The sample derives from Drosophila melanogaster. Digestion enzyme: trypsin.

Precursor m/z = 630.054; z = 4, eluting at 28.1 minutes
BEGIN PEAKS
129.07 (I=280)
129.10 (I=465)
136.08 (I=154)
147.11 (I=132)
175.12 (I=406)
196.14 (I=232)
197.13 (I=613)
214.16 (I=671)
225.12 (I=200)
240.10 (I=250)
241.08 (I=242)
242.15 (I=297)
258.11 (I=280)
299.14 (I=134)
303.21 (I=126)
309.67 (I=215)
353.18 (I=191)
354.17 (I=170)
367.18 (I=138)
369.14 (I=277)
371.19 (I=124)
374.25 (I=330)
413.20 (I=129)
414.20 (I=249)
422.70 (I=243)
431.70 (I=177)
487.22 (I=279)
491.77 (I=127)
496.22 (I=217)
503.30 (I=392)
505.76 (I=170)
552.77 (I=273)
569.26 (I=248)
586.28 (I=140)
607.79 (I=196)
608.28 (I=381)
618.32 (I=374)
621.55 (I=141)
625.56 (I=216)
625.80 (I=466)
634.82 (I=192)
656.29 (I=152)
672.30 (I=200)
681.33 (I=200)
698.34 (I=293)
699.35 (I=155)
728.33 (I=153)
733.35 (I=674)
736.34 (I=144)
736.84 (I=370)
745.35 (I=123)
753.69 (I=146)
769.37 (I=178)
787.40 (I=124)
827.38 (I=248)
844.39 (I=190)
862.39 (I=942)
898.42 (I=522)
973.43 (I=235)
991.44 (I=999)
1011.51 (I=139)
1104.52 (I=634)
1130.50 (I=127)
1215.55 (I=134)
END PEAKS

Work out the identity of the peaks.
y1	175.12
y2	303.21
y3	374.25
y4	503.30
y5	618.32
y5^2	309.67
y6	733.35
y6^2	367.18
y7	862.39
y7^2	431.70
y8	991.44
y8^2	496.22
y9	1104.52
y9^2	552.77
y12^2	745.35
b2	242.15
b3	371.19
y7-18	844.39
y7-18^2	422.70
y8-18	973.43
y8-18^2	487.22
y10-17	1215.55
y10-18^2	607.79
y10-17^2	608.28
y11-18^2	672.30
y12-18^2	736.34
y12-17^2	736.84
b2-17	225.12
b3-18	353.18
b3-17	354.17
b5-18	569.26
b6-17	698.34
b7-17	827.38
b8-17	898.42
b9-17	1011.51
b9-18^2	505.76
a2	214.16
p-18^4	625.56
p-17^4	625.80
int. QE-18	240.10
int. QE	258.11

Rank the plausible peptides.
  QIESEKEALQEQLEEDDEAKR | 0.99

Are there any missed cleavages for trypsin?
The sequence shows 2: after K6 and K20.

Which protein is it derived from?
Myosin heavy chain, non-muscle (zip, Q99323), residues 1424 to 1444 (shared; other genes: 1).

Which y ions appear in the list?
y1, y2, y3, y4, y5, y6, y7, y8, y9 and y12.